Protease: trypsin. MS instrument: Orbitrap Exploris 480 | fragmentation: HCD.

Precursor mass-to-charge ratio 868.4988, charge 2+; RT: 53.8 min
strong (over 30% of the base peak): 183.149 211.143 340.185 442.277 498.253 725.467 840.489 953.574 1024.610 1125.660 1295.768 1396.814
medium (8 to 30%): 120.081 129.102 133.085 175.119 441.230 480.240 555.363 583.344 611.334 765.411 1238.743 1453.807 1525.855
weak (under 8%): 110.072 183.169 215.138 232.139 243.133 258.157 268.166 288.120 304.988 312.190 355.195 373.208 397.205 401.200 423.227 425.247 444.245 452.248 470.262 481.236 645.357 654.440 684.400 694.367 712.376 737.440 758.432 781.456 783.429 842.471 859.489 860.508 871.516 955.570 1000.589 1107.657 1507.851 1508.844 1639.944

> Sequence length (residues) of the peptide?
Residues: 17.

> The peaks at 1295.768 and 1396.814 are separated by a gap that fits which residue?
The observed gap, 101.046, agrees with the residue mass of threonine (T), 101.048.

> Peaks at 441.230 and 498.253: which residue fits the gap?
Delta = 57.023; match: glycine (G) (residue mass 57.021).

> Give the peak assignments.
m/z 175.119: y1 +R
m/z 232.139: y2 +G
m/z 442.277: y4 +PI
m/z 555.363: y5 +L
m/z 654.440: y6 +V
m/z 725.467: y7 +A
m/z 840.489: y8 +D
m/z 953.574: y9 +I
m/z 1024.610: y10 +A
m/z 1125.660: y11 +T
m/z 1238.743: y12 +I
m/z 1295.768: y13 +G
m/z 1396.814: y14 +T
m/z 1525.855: y15 +E
m/z 211.143: b2 +PL
m/z 340.185: b3 +E
m/z 441.230: b4 +T
m/z 498.253: b5 +G
m/z 611.334: b6 +I
m/z 712.376: b7 +T
m/z 783.429: b8 +A
m/z 425.247: y4-NH3
m/z 1107.657: y11-H2O
m/z 1507.851: y15-H2O
m/z 1508.844: y15-NH3
m/z 423.227: b4-H2O
m/z 480.240: b5-H2O
m/z 694.367: b7-H2O
m/z 765.411: b8-H2O
m/z 183.149: a2
m/z 312.190: a3
m/z 470.262: a5
m/z 583.344: a6
m/z 859.489: precursor-H2O^2
m/z 215.138: internal-IT
m/z 243.133: internal-LE
m/z 268.166: internal-PIG
m/z 288.120: internal-ETG
m/z 373.208: internal-TGIT
m/z 401.200: internal-LETG

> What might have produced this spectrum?
PLETGITAIDAVLPIGR (firm, 99%)

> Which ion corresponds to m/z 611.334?
At m/z 611.334: b6, corresponding to the first 6 residues (PLETGI), charge 1+.

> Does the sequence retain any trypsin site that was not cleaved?
Missed cleavages: none.